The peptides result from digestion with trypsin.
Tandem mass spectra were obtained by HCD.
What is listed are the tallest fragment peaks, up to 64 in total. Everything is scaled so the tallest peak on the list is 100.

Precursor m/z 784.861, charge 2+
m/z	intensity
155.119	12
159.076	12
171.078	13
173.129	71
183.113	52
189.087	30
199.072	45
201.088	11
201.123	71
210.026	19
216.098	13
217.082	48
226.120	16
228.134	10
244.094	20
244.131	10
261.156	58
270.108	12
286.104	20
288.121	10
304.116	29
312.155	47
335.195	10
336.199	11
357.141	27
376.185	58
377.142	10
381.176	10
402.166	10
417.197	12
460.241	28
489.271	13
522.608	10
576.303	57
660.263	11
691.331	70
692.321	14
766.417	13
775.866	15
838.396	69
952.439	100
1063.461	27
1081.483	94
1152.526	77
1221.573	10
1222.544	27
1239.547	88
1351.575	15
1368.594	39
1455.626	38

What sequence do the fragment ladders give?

For precursor m/z 784.861 and charge 2+: neutral mass 1567.707 Da.

y ladder as read from the C-terminus, with water plus a proton (19.018) as the base:
y2 261.156: +242.138 = a gap that fits E + L/I, or K + N (order open)
y3 376.185: +115.029 = D
y4 489.271: +113.086 = L/I
y5 576.303: +87.032 = S
y6 691.331: +115.028 = D
y7 838.396: +147.065 = F
y8 952.439: +114.043 = N
y9 1081.483: +129.044 = E
y10 1152.526: +71.043 = A
y11 1239.547: +87.021 = S
y12 1368.594: +129.047 = E
y13 1455.626: +87.032 = S
From: last y ion; to: whole peptide (MH+); difference: 113.09 = L/I

For the b series, read from the N-terminus and start from a proton (1.007):
b2 201.123: +200.116 = a gap that fits L/I + S, or T + V (order open)
b4 417.197: +216.074 = a gap that fits D + T, or E + S (order open)

The steps fix LSESAENFDSLD[242.138], where a mass stands for residues that they leave open. Read L as L or I.

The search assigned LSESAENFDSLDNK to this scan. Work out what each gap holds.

Gap 242.138 -> NK (242.138)
The peptide's calculated mass is 1567.700 Da.

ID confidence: 99%
Peak annotations:
mz,ion
261.156,y2 +NK
376.185,y3 +D
489.271,y4 +L
576.303,y5 +S
691.331,y6 +D
838.396,y7 +F
952.439,y8 +N
1081.483,y9 +E
1152.526,y10 +A
1239.547,y11 +S
1368.594,y12 +E
1455.626,y13 +S
201.123,b2 +LS
417.197,b4 +ES
244.131,y2-NH3
1063.461,y9-H2O
1222.544,y11-NH3
1351.575,y12-NH3
183.113,b2-H2O
312.155,b3-H2O
173.129,a2
775.866,precursor-H2O++
159.076,int(SA)
189.087,int(SE-CO)
199.072,int(SE-H2O)
201.088,int(AE)
216.098,int(EN-CO)
217.082,int(SE)
244.094,int(EN)
270.108,int(ESA-H2O)
286.104,int(SES-H2O)
288.121,int(ESA)
304.116,int(SES)
402.166,int(SAEN)